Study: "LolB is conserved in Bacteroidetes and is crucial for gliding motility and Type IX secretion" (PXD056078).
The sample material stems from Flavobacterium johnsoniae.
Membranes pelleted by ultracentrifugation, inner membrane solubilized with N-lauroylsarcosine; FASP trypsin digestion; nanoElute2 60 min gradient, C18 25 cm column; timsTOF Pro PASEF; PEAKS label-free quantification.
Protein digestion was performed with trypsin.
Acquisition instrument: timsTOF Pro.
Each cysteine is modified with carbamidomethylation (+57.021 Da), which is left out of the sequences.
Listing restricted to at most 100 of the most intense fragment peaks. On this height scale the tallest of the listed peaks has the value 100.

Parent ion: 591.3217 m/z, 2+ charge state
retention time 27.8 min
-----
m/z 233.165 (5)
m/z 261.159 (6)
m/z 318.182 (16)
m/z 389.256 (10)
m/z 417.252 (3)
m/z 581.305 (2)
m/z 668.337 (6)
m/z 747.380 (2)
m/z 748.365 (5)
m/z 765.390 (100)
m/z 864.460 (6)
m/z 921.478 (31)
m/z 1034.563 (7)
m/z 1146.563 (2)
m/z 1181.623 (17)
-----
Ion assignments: 581.305 (y(4)), 668.337 (y(5)), 765.390 (y(6)), 864.460 (y(7)), 921.478 (y(8)), 1034.563 (y(9)), 261.159 (b(2)), 318.182 (b(3)), 417.252 (b(4)), 747.380 (y(6)-H2O), 748.365 (y(6)-NH3), 233.165 (a(2)), 389.256 (a(4))
Top hit: FLGVPSYKDR (very high, 99%)
Formula: C55H84N14O15 | Calculated monoisotopic mass: 1180.6241 Da | Error: +4.0 ppm | Explained intensity: 91% | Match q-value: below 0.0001 | Measured neutral mass: 1180.629 Da | Order not shown by the fragments: Y7-R10